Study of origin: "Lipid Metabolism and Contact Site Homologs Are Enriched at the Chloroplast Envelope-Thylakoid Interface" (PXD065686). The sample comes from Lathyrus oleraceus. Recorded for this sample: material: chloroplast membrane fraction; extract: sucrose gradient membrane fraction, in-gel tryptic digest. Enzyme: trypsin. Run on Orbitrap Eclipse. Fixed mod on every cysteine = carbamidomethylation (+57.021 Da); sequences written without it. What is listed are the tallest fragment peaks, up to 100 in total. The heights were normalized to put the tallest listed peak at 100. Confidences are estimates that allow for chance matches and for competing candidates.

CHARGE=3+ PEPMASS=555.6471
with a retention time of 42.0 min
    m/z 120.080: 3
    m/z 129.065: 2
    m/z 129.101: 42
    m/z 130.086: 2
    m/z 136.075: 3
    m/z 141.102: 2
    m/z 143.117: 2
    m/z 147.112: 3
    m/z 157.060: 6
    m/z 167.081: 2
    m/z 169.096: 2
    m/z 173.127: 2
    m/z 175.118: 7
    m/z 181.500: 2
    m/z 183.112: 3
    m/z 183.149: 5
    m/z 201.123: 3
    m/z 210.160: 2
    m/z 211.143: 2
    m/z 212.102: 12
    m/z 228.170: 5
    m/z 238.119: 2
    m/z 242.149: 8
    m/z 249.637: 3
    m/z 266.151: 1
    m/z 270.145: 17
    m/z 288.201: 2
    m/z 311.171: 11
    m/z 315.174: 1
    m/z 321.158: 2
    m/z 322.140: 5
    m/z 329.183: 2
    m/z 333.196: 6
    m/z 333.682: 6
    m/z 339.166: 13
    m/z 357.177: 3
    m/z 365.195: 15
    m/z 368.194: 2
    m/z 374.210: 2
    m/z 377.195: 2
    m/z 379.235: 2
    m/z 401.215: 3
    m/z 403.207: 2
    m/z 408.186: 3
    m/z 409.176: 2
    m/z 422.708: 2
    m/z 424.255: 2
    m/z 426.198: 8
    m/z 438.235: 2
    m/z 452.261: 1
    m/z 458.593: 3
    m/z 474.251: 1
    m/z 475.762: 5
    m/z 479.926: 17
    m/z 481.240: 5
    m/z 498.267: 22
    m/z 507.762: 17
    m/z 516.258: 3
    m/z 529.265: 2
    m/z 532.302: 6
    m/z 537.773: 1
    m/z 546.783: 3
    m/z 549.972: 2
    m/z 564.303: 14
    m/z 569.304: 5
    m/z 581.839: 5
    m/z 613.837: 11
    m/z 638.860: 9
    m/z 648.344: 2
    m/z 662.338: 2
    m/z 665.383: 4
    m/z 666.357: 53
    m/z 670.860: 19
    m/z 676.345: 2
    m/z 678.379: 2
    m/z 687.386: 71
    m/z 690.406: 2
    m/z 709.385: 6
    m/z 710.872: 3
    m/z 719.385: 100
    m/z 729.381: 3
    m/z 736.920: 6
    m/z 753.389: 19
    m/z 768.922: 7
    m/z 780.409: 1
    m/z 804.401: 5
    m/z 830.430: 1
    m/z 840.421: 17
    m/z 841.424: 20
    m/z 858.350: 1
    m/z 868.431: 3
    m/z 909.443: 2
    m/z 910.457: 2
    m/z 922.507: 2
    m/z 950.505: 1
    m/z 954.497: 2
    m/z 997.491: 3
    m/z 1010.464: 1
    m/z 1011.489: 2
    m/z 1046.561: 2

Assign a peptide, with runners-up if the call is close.
  KVPNVIGLDGRPM[Oxidation]PR (0.99)

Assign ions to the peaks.
175.12 = y1 | 210.16 = b2-H2O | 211.14 = b2-NH3 | 228.17 = b2 | 311.17 = internal VPN | 333.20 = y6-CH4SO(2+) | 365.20 = y6(2+) | 422.71 = y7(2+) | 424.26 = internal PNVI | 452.26 = y4-CH4SO | 475.76 = y9-CH4SO(2+) | 479.93 = y13(3+) | 507.76 = y9(2+) | 516.26 = y4 | 532.30 = y10-CH4SO(2+) | 549.97 = precursor-NH3(3+) | 564.30 = y10(2+) | 581.84 = y11-CH4SO(2+) | 613.84 = y11(2+) | 638.86 = y12-CH4SO(2+) | 665.38 = y6-CH4SO | 670.86 = y12(2+) | 687.39 = y13-CH4SO(2+) | 710.87 = y13-NH3(2+) | 719.39 = y13(2+) | 729.38 = y6 | 736.92 = y14-CH4SO(2+) | 768.92 = y14(2+) | 780.41 = y7-CH4SO | 997.49 = y9-NH3